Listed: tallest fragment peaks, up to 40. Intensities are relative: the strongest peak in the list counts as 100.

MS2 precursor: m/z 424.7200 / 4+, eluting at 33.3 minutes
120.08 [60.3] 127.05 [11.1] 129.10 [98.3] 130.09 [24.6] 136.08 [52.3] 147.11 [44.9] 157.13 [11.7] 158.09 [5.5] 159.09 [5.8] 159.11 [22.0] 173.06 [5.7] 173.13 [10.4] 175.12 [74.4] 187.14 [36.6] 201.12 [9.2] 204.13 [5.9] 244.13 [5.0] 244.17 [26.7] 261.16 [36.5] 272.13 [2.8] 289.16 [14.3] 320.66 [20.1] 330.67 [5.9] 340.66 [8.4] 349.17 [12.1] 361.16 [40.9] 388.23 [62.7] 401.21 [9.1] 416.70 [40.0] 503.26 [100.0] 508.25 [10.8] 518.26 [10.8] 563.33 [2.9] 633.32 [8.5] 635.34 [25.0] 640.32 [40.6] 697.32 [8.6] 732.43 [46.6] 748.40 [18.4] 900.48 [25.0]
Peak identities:
503.26,y4
175.12,y1
388.23,y3
120.08,immonium F
640.32,y5
900.48,y7
320.66,y5^2
289.16,y2
349.17,b7^2
697.32,b7
340.66,b7-NH3^2
173.06,int(GD)
158.09,y1-NH3
272.13,y2-NH3
Interpretation: KGDGTTHVFLHDVNR
P(correct): 99%
Mods: none
Order not fixed by the main ion series: K1-H7, F9-L10

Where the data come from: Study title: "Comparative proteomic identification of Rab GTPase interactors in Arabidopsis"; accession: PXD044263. The sample was taken from Arabidopsis thaliana. Sample conditions: strain: Col-0; material: roots; treatment: naphthyl acetic acid; dose: 5 µM; time: 3 days after treatment (17 days growth); medium: 0.3x Murashige and Skoog, 1% sucrose, liquid; extract: anti-GFP co-immunoprecipitation of crosslinked microsomes. Digested with trypsin. Data were collected on Q Exactive.